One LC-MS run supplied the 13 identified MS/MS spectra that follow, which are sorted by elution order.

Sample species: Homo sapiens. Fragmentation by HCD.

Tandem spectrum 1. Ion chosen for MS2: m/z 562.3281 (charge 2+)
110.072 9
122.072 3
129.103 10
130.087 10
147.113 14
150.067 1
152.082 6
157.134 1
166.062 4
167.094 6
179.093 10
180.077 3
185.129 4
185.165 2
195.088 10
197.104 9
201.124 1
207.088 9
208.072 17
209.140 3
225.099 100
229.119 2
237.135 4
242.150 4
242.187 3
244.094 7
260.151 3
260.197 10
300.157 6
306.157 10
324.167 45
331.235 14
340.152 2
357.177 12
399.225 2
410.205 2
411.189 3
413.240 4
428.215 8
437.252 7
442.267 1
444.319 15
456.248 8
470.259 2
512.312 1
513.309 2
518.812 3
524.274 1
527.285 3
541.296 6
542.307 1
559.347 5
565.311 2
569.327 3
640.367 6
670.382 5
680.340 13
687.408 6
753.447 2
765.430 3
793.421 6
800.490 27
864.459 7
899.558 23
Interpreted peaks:
m/z 147.113: y1
m/z 260.197: y2
m/z 331.235: y3
m/z 444.319: y4
m/z 559.347: y5
m/z 687.408: y6
m/z 800.490: y7
m/z 899.558: y8
m/z 518.812: y9(2+)
m/z 225.099: b2
m/z 324.167: b3
m/z 437.252: b4
m/z 565.311: b5
m/z 680.340: b6
m/z 793.421: b7
m/z 864.459: b8
m/z 129.103: y1-18
m/z 130.087: y1-17
m/z 242.187: y2-18
m/z 670.382: y6-17
m/z 207.088: b2-18
m/z 306.157: b3-18
m/z 197.104: a2
m/z 765.430: a7
m/z 157.134: int IA-28
m/z 185.129: int IA
m/z 201.124: int DI-28
m/z 209.140: int HV-28
m/z 229.119: int DI
m/z 237.135: int HV
m/z 242.150: int IQ
m/z 244.094: int QD
m/z 300.157: int DIA
m/z 357.177: int IQD
m/z 413.240: int DIAL
m/z 428.215: int QDIA
m/z 456.248: int VIQD
m/z 470.259: int IQDI
m/z 110.072: immonium H
Call: SHVIQDIALK
ID confidence: confident, 99%
Calculated mass: 1122.6397 Da; Explained intensity: 81%; Cleavages seen: 9 of 9; Stretches of unproven order: none

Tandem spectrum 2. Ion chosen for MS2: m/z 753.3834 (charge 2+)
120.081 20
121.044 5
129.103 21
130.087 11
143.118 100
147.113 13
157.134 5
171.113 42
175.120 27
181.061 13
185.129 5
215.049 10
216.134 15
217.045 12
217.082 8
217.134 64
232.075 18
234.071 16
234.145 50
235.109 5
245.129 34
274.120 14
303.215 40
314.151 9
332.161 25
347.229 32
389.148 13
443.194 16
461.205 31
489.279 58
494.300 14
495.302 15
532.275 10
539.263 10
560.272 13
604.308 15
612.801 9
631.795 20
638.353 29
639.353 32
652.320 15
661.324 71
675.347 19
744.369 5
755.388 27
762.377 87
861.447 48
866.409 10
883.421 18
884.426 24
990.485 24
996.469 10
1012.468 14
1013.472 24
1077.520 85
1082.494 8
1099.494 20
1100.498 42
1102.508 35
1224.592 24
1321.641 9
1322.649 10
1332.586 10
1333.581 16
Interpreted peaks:
m/z 175.120: y1
m/z 303.215: y2
m/z 489.279: y4
m/z 604.308: y5
m/z 675.347: y6
m/z 762.377: y7
m/z 861.447: y8
m/z 990.485: y9
m/z 1077.520: y10
m/z 539.263: y10(2+)
m/z 1224.592: y11
m/z 612.801: y11(2+)
m/z 1321.641: y12
m/z 661.324: y12(2+)
m/z 185.129: b2
m/z 652.320: y12-18(2+)
m/z 157.134: a2
m/z 314.151: int PFS-18
m/z 332.161: int PFS
m/z 461.205: int PFSE
m/z 560.272: int PFSEV
m/z 120.081: immonium F
m/z 1322.649: y12 M+1
Call: LAPFSEVSADGEKR
ID confidence: confident, 99%
Calculated mass: 1504.7522 Da; Explained intensity: 42%; Cleavages seen: 11 of 13; Stretches of unproven order: L1-A2, G11-E12

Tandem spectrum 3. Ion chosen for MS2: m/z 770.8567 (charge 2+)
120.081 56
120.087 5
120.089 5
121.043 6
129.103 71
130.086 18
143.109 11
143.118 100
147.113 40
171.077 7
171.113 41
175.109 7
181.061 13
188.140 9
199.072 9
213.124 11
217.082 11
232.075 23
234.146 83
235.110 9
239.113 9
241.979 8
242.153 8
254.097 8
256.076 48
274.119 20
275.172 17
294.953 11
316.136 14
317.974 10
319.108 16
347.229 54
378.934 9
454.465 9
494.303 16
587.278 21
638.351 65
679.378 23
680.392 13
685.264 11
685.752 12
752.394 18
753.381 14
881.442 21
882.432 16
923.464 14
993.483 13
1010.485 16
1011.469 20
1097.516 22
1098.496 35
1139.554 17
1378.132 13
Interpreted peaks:
m/z 147.113: y1
m/z 234.146: y2
m/z 347.229: y3
m/z 494.303: y4
m/z 638.351: y6
m/z 752.394: y7
m/z 881.442: y8
m/z 1010.485: y9
m/z 1097.516: y10
m/z 316.136: b2
m/z 129.103: y1-18
m/z 130.086: y1-17
m/z 120.081: immonium F
Call: (ac)-IC(cam)QSEENGSFLSK
ID confidence: probable, 90%
Calculated mass: 1539.6875 Da; Explained intensity: 43%; Cleavages seen: 10 of 12; Stretches of unproven order: I1-C2, G8-S9

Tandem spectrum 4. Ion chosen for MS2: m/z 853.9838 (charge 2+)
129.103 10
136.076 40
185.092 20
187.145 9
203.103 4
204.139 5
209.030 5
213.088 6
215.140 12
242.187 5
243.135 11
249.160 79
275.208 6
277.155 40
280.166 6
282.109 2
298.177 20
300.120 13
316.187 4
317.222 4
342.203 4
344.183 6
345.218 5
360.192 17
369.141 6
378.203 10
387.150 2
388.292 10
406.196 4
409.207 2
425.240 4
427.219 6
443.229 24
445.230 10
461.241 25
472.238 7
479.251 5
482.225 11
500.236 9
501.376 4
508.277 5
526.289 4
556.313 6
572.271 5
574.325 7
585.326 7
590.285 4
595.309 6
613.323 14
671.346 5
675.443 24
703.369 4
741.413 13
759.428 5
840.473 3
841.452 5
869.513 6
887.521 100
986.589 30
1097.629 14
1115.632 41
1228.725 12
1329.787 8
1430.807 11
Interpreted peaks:
m/z 275.208: y2
m/z 388.292: y3
m/z 501.376: y4
m/z 675.443: y6
m/z 887.521: y8
m/z 986.589: y9
m/z 1115.632: y10
m/z 1228.725: y11
m/z 1430.807: y13
m/z 277.155: b2
m/z 378.203: b3
m/z 479.251: b4
m/z 129.103: y1-18
m/z 869.513: y8-18
m/z 1097.629: y10-18
m/z 360.192: b3-18
m/z 461.241: b4-18
m/z 574.325: b5-18
m/z 703.369: b6-18
m/z 249.160: a2
m/z 185.092: int PD-28
m/z 187.145: int IT-28
m/z 203.103: int TT
m/z 213.088: int PD
m/z 215.140: int IT
m/z 242.187: int LK
m/z 243.135: int IE
m/z 282.109: int PDS-18
m/z 298.177: int ITT-18
m/z 300.120: int PDS
m/z 316.187: int ITT
m/z 342.203: int IEV
m/z 344.183: int TIE
m/z 387.150: int PDSS
m/z 445.230: int TTIE
m/z 500.236: int PDSSI
m/z 613.323: int PDSSIL
m/z 136.076: immonium Y
Call: YITTIEVPDSSILKK
ID confidence: confident, 99%
Calculated mass: 1705.9502 Da; Explained intensity: 80%; Cleavages seen: 10 of 14; Stretches of unproven order: Y1-I2, P8-D9

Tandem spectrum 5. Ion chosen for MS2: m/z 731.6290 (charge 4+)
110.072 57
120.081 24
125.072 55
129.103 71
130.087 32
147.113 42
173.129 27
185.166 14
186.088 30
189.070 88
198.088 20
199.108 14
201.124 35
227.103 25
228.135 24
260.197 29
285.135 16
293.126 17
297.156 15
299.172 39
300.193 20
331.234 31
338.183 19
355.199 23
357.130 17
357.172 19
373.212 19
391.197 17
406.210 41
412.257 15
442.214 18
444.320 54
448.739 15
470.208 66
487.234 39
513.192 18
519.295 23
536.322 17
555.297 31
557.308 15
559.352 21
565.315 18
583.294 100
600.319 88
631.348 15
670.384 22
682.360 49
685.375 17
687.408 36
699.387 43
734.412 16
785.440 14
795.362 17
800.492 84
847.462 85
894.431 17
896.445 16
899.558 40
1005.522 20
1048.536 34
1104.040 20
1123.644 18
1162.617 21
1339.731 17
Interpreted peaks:
m/z 147.113: y1
m/z 260.197: y2
m/z 331.234: y3
m/z 444.320: y4
m/z 559.352: y5
m/z 687.408: y6
m/z 800.492: y7
m/z 899.558: y8
m/z 1123.644: y10
m/z 1339.731: y12
m/z 734.412: y13(2+)
m/z 847.462: y15(2+)
m/z 565.315: y15(3+)
m/z 1048.536: y19(2+)
m/z 129.103: y1-18
m/z 130.087: y1-17
m/z 670.384: y6-17
m/z 1104.040: y20-17(2+)
m/z 357.130: b3-18
m/z 470.208: b4-18
m/z 583.294: b5-18
m/z 682.360: b6-18
m/z 186.088: int GQ
m/z 199.108: int PE-28
m/z 227.103: int PE
m/z 228.135: int VQ
m/z 299.172: int GQL
m/z 355.199: int PEK
m/z 412.257: int GQLI
m/z 110.072: immonium H
Call: (ac)-M(ox)GQLIVQSAEDPEKSESHVIQDIALK
ID confidence: probable, 90%
Calculated mass: 2922.4645 Da; Explained intensity: 56%; Cleavages seen: 13 of 25; Stretches of unproven order: M1-Q7, S8-D11, P12-E13, S15-E16, S17-H18

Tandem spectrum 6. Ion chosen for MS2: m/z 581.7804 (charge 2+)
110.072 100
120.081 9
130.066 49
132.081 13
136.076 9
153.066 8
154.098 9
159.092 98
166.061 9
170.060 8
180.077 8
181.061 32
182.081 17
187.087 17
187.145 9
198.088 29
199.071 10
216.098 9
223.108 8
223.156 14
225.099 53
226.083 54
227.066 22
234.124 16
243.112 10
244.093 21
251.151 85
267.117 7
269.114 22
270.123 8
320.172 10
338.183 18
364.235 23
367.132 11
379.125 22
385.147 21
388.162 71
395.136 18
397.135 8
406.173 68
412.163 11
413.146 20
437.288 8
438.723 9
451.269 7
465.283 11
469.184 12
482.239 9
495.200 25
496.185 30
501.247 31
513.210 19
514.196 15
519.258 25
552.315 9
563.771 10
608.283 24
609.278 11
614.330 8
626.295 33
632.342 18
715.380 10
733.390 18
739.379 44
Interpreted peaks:
m/z 182.081: y1
m/z 269.114: y2
m/z 406.173: y3
m/z 519.258: y4
m/z 632.342: y5
m/z 733.390: y6
m/z 244.093: b2
m/z 388.162: y3-18
m/z 501.247: y4-18
m/z 614.330: y5-18
m/z 715.380: y6-18
m/z 226.083: b2-18
m/z 227.066: b2-17
m/z 412.163: b3-18
m/z 413.146: b3-17
m/z 513.210: b4-18
m/z 514.196: b4-17
m/z 626.295: b5-18
m/z 739.379: b6-18
m/z 438.723: b7-18(2+)
m/z 482.239: b8-18(2+)
m/z 216.098: a2
m/z 223.156: int LH-28
m/z 225.099: int HS
m/z 251.151: int LH
m/z 320.172: int LHS-18
m/z 338.183: int LHS
m/z 364.235: int ILH
m/z 451.269: int ILHS
m/z 465.283: int TILH
m/z 110.072: immonium H
m/z 136.076: immonium Y
m/z 159.092: immonium W
Call: QDWTILHSY
ID confidence: confident, 99%
Calculated mass: 1161.5455 Da; Explained intensity: 68%; Cleavages seen: 7 of 8; Stretches of unproven order: Q1-D2

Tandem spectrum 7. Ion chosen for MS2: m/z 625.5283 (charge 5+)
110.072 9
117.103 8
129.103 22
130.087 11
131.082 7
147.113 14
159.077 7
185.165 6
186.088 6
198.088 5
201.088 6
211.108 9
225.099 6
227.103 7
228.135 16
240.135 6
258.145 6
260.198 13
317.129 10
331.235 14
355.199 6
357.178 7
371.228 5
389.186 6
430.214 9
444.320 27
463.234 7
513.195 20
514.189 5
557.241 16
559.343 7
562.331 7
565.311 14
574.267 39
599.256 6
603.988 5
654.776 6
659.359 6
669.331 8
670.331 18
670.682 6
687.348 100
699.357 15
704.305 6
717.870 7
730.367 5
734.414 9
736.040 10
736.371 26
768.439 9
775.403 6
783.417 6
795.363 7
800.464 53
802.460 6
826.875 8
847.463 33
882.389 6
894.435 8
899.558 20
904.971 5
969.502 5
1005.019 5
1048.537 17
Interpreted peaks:
m/z 147.113: y1
m/z 260.198: y2
m/z 331.235: y3
m/z 444.320: y4
m/z 559.343: y5
m/z 899.558: y8
m/z 562.331: y10(2+)
m/z 734.414: y13(2+)
m/z 847.463: y15(2+)
m/z 565.311: y15(3+)
m/z 904.971: y16(2+)
m/z 969.502: y17(2+)
m/z 1005.019: y18(2+)
m/z 1048.537: y19(2+)
m/z 699.357: y19(3+)
m/z 258.145: b2
m/z 389.186: b3
m/z 574.267: b5
m/z 687.348: b6
m/z 129.103: y1-18
m/z 130.087: y1-17
m/z 240.135: b2-18
m/z 557.241: b5-17
m/z 670.331: b6-17
m/z 659.359: a6
m/z 131.082: int SA-28
m/z 159.077: int SA
m/z 186.088: int GQ
m/z 201.088: int AE
m/z 225.099: int SH
m/z 227.103: int PE
m/z 228.135: int VQ
m/z 317.129: int MGQ
m/z 355.199: int PEK
m/z 357.178: int IQD
m/z 430.214: int MGQL
m/z 110.072: immonium H
Call: KEMGQLIVQSAEDPEKSESHVIQDIALK via the M+1 peak
ID confidence: probable, 90%
Calculated mass: 3121.5965 Da; Explained intensity: 67%; Cleavages seen: 17 of 27; Stretches of unproven order: K1-E2, G4-Q5, I7-Q9, P14-E15, K16-E18, S19-H20, V21-Q23

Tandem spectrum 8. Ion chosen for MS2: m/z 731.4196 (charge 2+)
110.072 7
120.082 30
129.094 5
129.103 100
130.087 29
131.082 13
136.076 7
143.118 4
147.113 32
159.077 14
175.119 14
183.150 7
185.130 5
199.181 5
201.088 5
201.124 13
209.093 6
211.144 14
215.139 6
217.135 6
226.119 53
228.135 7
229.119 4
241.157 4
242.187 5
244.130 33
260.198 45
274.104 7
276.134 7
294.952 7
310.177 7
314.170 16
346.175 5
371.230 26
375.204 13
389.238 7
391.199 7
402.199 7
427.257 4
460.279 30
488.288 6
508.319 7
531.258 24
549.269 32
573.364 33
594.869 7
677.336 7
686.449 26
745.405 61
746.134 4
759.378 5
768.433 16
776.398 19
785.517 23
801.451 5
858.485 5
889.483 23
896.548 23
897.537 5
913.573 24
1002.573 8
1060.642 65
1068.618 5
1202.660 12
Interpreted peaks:
m/z 147.113: y1
m/z 260.198: y2
m/z 389.238: y3
m/z 460.279: y4
m/z 573.364: y5
m/z 686.449: y6
m/z 785.517: y7
m/z 913.573: y8
m/z 1060.642: y9
m/z 594.869: y10(2+)
m/z 159.077: b2
m/z 274.104: b3
m/z 402.199: b4
m/z 549.269: b5
m/z 677.336: b6
m/z 776.398: b7
m/z 889.483: b8
m/z 1002.573: b9
m/z 1202.660: b11
m/z 129.103: y1-18
m/z 130.087: y1-17
m/z 242.187: y2-18
m/z 371.230: y3-18
m/z 896.548: y8-17
m/z 531.258: b5-18
m/z 759.378: b7-17
m/z 131.082: a2
m/z 185.130: int LA
m/z 201.088: int AE
m/z 228.135: int QV
m/z 244.130: int DK
m/z 276.134: int FQ
m/z 314.170: int LAE
m/z 375.204: int FQV
m/z 391.199: int DKF
m/z 427.257: int LLAE
m/z 488.288: int FQVL
m/z 120.082: immonium F
Call: SADKFQVLLAELK
ID confidence: confident, 99%
Calculated mass: 1460.8239 Da; Explained intensity: 73%; Cleavages seen: 11 of 12; Stretches of unproven order: S1-A2

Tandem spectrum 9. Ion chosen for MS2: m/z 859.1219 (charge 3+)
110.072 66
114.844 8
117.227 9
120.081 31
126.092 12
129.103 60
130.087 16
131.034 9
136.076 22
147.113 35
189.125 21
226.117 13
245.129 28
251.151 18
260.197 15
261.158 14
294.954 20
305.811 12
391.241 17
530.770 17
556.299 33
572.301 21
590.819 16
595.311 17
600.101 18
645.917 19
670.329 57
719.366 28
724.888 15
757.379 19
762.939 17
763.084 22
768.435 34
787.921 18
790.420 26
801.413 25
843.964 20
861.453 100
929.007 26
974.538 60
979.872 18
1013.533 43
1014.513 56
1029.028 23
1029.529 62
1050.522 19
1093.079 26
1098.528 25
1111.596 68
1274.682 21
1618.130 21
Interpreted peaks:
m/z 147.113: y1
m/z 260.197: y2
m/z 391.241: y3
m/z 719.366: y6
m/z 790.420: y7
m/z 861.453: y8
m/z 974.538: y9
m/z 1111.596: y10
m/z 556.299: y10(2+)
m/z 801.413: b13(2+)
m/z 929.007: b16(2+)
m/z 1029.028: b18(2+)
m/z 1093.079: b19(2+)
m/z 129.103: y1-18
m/z 130.087: y1-17
m/z 245.129: int FP
m/z 251.151: int HL
m/z 261.158: int FL
m/z 110.072: immonium H
m/z 120.081: immonium F
m/z 136.076: immonium Y
Call: KRFPPATENFLYHLAAAEQMLK
ID confidence: probable, 90%
Calculated mass: 2574.3417 Da; Explained intensity: 52%; Cleavages seen: 9 of 21; Stretches of unproven order: K1-Y12, A17-E18

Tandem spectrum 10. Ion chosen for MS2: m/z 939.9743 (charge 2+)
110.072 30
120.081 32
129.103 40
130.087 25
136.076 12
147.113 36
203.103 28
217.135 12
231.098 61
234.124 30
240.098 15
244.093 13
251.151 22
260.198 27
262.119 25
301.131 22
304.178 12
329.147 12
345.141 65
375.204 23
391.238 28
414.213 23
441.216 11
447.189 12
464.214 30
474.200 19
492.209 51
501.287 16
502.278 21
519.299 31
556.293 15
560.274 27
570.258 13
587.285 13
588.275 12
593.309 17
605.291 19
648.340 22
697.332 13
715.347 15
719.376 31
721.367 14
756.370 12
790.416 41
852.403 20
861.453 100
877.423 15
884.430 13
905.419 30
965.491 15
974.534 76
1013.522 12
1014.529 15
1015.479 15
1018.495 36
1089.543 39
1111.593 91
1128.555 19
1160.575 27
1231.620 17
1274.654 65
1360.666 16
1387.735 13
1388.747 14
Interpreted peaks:
m/z 147.113: y1
m/z 260.198: y2
m/z 391.238: y3
m/z 519.299: y4
m/z 648.340: y5
m/z 719.376: y6
m/z 790.416: y7
m/z 861.453: y8
m/z 974.534: y9
m/z 1111.593: y10
m/z 556.293: y10(2+)
m/z 1274.654: y11
m/z 1387.735: y12
m/z 231.098: b2
m/z 345.141: b3
m/z 492.209: b4
m/z 605.291: b5
m/z 905.419: b7
m/z 1018.495: b8
m/z 1089.543: b9
m/z 1160.575: b10
m/z 1231.620: b11
m/z 1360.666: b12
m/z 129.103: y1-18
m/z 130.087: y1-17
m/z 501.287: y4-18
m/z 502.278: y4-17
m/z 474.200: b4-18
m/z 587.285: b5-18
m/z 588.275: b5-17
m/z 203.103: a2
m/z 464.214: a4
m/z 877.423: a7
m/z 234.124: int NF-28
m/z 244.093: int EN
m/z 251.151: int HL
m/z 262.119: int NF
m/z 301.131: int YH
m/z 329.147: int AEQ
m/z 375.204: int NFL
m/z 414.213: int LYH
m/z 110.072: immonium H
m/z 120.081: immonium F
m/z 136.076: immonium Y
m/z 1388.747: y12 M+1
Call: TENFLYHLAAAEQMLK
ID confidence: confident, 99%
Calculated mass: 1877.9346 Da; Explained intensity: 83%; Cleavages seen: 14 of 15; Stretches of unproven order: T1-E2

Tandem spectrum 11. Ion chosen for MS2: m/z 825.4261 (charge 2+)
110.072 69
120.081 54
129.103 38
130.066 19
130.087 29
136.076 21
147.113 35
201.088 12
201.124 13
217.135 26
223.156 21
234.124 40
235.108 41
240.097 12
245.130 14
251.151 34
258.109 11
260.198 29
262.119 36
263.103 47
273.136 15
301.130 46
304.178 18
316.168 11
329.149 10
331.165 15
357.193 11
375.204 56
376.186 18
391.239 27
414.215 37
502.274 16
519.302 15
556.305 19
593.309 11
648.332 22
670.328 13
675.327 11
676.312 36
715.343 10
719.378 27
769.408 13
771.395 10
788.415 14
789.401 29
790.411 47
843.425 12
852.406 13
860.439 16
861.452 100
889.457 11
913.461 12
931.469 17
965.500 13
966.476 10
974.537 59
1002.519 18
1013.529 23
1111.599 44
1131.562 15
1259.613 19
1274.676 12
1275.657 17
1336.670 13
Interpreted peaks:
m/z 147.113: y1
m/z 260.198: y2
m/z 391.239: y3
m/z 519.302: y4
m/z 648.332: y5
m/z 719.378: y6
m/z 790.411: y7
m/z 861.452: y8
m/z 974.537: y9
m/z 1111.599: y10
m/z 556.305: y10(2+)
m/z 1274.676: y11
m/z 263.103: b2
m/z 376.186: b3
m/z 676.312: b5
m/z 789.401: b6
m/z 860.439: b7
m/z 931.469: b8
m/z 1002.519: b9
m/z 1131.562: b10
m/z 1259.613: b11
m/z 129.103: y1-18
m/z 130.087: y1-17
m/z 502.274: y4-17
m/z 771.395: b6-18
m/z 913.461: b8-18
m/z 235.108: a2
m/z 201.088: int AE
m/z 223.156: int HL-28
m/z 240.097: int EQ-18
m/z 251.151: int HL
m/z 258.109: int EQ
m/z 273.136: int YH-28
m/z 301.130: int YH
m/z 329.149: int AEQ
m/z 414.215: int LYH
m/z 110.072: immonium H
m/z 120.081: immonium F
m/z 136.076: immonium Y
Call: N(deam)FLYHLAAAEQMLK
ID confidence: confident, 99%
Calculated mass: 1648.8283 Da; Explained intensity: 72%; Cleavages seen: 12 of 13; Stretches of unproven order: N1-F2

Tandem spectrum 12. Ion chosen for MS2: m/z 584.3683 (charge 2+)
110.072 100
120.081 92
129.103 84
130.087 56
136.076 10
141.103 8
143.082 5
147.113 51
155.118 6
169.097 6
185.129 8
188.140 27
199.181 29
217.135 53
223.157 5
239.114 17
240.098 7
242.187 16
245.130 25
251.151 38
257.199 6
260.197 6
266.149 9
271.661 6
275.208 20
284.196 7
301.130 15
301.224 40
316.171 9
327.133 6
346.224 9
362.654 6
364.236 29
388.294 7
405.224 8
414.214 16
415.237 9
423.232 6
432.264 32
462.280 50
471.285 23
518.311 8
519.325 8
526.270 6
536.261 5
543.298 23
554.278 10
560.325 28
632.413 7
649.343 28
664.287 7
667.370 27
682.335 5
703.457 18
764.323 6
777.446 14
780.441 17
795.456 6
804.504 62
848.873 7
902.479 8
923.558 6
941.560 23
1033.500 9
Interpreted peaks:
m/z 147.113: y1
m/z 275.208: y2
m/z 388.294: y3
m/z 519.325: y4
m/z 632.413: y5
m/z 703.457: y6
m/z 804.504: y7
m/z 941.560: y8
m/z 471.285: y8(2+)
m/z 364.236: b3
m/z 780.441: b7
m/z 129.103: y1-18
m/z 130.087: y1-17
m/z 257.199: y2-18
m/z 923.558: y8-18
m/z 462.280: y8-18(2+)
m/z 346.224: b3-18
m/z 518.311: b5-18
m/z 199.181: a2
m/z 185.129: int AL
m/z 217.135: int LM-28
m/z 223.157: int LH-28
m/z 239.114: int HT
m/z 242.187: int LK
m/z 245.130: int LM
m/z 251.151: int LH
m/z 316.171: int ALM
m/z 110.072: immonium H
Call: ILHTALMLKK
ID confidence: confident, 99%
Calculated mass: 1166.7209 Da; Explained intensity: 60%; Cleavages seen: 8 of 9; Stretches of unproven order: none

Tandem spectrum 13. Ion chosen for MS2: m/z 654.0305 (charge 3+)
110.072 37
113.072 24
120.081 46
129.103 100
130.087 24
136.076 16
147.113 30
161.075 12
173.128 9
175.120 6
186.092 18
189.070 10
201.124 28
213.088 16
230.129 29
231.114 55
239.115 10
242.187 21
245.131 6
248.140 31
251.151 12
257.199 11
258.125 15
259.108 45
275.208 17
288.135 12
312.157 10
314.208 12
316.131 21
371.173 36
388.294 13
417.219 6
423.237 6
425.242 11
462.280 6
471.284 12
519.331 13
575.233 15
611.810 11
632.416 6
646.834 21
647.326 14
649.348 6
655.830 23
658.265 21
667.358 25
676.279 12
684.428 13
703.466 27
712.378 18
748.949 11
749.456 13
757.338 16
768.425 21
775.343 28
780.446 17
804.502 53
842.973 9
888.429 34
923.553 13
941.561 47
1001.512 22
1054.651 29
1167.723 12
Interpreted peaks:
m/z 147.113: y1
m/z 275.208: y2
m/z 388.294: y3
m/z 519.331: y4
m/z 632.416: y5
m/z 804.502: y7
m/z 941.561: y8
m/z 471.284: y8(2+)
m/z 1054.651: y9
m/z 1167.723: y10
m/z 684.428: y12(2+)
m/z 748.949: y13(2+)
m/z 842.973: y15(2+)
m/z 129.103: y1-18
m/z 130.087: y1-17
m/z 257.199: y2-18
m/z 923.553: y8-18
m/z 462.280: y8-18(2+)
m/z 258.125: b2-18
m/z 259.108: b2-17
m/z 316.131: b3-17
m/z 575.233: b5-18
m/z 676.279: b6-18
m/z 775.343: b7-18
m/z 888.429: b8-18
m/z 1001.512: b9-18
m/z 655.830: b12-18(2+)
m/z 712.378: b13-18(2+)
m/z 248.140: a2
m/z 161.075: int GM-28
m/z 173.128: int TV-28
m/z 189.070: int GM
m/z 201.124: int TV
m/z 239.115: int HT
m/z 242.187: int LK
m/z 245.131: int LM
m/z 251.151: int LH
m/z 314.208: int TVI
m/z 417.219: int TALM
m/z 423.237: int LHTA
m/z 110.072: immonium H
m/z 120.081: immonium F
m/z 749.456: y13(2+) M+1
Call: QFGMETVILHTALMLKK
ID confidence: confident, 99%
Calculated mass: 1959.0686 Da; Explained intensity: 69%; Cleavages seen: 12 of 16; Stretches of unproven order: Q1-F2, G3-M4, T6-V7, T11-A12